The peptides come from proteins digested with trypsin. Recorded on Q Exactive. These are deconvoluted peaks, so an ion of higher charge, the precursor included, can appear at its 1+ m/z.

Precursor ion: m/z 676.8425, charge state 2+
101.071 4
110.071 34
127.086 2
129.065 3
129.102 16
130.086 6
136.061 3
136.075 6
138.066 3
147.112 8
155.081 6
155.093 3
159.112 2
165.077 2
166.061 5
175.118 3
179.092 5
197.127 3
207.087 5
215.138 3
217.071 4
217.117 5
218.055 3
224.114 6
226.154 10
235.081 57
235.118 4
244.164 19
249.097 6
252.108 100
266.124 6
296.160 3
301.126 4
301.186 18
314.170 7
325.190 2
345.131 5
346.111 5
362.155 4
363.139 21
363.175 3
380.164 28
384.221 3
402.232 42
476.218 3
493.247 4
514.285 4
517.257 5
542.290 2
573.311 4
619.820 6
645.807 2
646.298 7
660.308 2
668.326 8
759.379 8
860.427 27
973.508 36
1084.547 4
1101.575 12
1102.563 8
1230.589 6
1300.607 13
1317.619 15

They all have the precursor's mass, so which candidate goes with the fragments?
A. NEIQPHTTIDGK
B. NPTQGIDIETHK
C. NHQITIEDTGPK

NHQITIEDTGPK, choice C.

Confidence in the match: 99%
Assignments:
147.112 y1+
244.164 y2+
301.186 y3+
402.232 y4+
517.257 y5+
646.298 y6+
759.379 y7+
860.427 y8+
973.508 y9+
1101.575 y10+
619.820 y11++
252.108 b2+
380.164 b3+
493.247 b4+
129.102 y1-H2O+
130.086 y1-NH3+
226.154 y2-H2O+
384.221 y4-H2O+
1084.547 y10-NH3+
542.290 y10-H2O++
235.081 b2-NH3+
362.155 b3-H2O+
363.139 b3-NH3+
476.218 b4-NH3+
224.114 a2+
668.326 parent-NH3++
127.086 GP-CO internal
155.081 GP internal
197.127 IT-H2O internal
215.138 IT internal
266.124 HQ internal
101.071 imm(Q)
110.071 imm(H)